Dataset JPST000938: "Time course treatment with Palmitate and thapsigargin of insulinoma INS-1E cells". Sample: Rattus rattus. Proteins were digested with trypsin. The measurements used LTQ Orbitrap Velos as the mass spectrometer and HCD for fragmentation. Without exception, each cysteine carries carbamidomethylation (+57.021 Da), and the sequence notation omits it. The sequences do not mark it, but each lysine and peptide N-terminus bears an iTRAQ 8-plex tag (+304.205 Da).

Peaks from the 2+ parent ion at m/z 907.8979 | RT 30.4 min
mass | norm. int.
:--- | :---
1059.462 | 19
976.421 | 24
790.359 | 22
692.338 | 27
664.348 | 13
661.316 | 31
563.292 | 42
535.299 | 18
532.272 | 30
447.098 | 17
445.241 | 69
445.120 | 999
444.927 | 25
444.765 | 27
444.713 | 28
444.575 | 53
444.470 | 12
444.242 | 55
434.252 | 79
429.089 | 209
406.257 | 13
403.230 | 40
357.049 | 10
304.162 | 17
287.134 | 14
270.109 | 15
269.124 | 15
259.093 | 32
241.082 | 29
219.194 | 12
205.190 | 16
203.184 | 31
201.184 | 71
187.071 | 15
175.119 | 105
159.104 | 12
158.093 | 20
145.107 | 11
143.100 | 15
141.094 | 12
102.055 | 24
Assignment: EEEM(ox)GEEEEVER (prob. 0.99)
PTMs: oxidation on M4
Formula: C65[13C]7H115N18[15N]O33S
Calculated monoisotopic mass: 1813.7831 Da
Mass error: -1.0 ppm
Bonds covered: 10 of 11
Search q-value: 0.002
From protein: Chromodomain-helicase-DNA-binding protein 4 (Chd4, E9PU01)
Position in protein: 1289-1300
Fragment matches:
- 175.119: y1
- 304.162: y2
- 403.230: y3
- 532.272: y4
- 661.316: y5
- 790.359: y6
- 976.421: y8
- 434.252: b1
- 563.292: b2
- 692.338: b3
- 158.093: y1-NH3
- 287.134: y2-NH3
- 1059.462: y9-CH4SO
- 406.257: a1
- 535.299: a2
- 664.348: a3
- 102.055: Imm-E